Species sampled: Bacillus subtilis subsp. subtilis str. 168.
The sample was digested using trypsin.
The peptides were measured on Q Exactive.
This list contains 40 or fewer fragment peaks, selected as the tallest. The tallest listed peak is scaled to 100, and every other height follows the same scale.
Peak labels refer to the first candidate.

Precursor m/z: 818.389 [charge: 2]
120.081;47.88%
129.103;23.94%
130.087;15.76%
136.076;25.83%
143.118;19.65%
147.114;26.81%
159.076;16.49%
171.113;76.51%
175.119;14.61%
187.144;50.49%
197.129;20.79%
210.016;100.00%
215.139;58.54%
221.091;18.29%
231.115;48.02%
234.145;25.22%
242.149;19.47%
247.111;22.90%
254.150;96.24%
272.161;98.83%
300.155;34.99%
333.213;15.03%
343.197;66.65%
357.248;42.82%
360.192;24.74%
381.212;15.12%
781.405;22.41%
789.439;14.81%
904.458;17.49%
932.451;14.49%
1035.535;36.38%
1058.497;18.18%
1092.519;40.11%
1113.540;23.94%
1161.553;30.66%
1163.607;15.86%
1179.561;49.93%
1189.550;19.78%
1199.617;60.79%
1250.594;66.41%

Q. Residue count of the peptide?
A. 14 residues.

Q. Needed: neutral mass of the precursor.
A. The calculation (m/z − 1.00728) × 2 returns 1634.763 Da.

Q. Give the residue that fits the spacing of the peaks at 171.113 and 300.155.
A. The gap equals 129.042 and corresponds to glutamate (E), which has a residue mass of 129.043.

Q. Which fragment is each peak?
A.
m/z 147.11: y1 +K
m/z 381.21: y3 +SF
m/z 781.41: y7
m/z 1058.50: y9 +NY
m/z 1189.55: y10 +M
m/z 171.11: b2 +IG
m/z 300.16: b3 +E
m/z 129.10: y1-H2O
m/z 130.09: y1-NH3
m/z 143.12: a2
m/z 272.16: a3
m/z 120.08: immonium F
m/z 136.08: immonium Y

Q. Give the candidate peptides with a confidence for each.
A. IGEFMNYATVESFK, probability 0.99

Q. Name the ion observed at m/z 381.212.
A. m/z 381.212 is identified as y3, representing the last 3 residues (SFK), charge 1+.

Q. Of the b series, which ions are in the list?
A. b2 and b3.

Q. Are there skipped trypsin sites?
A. Zero.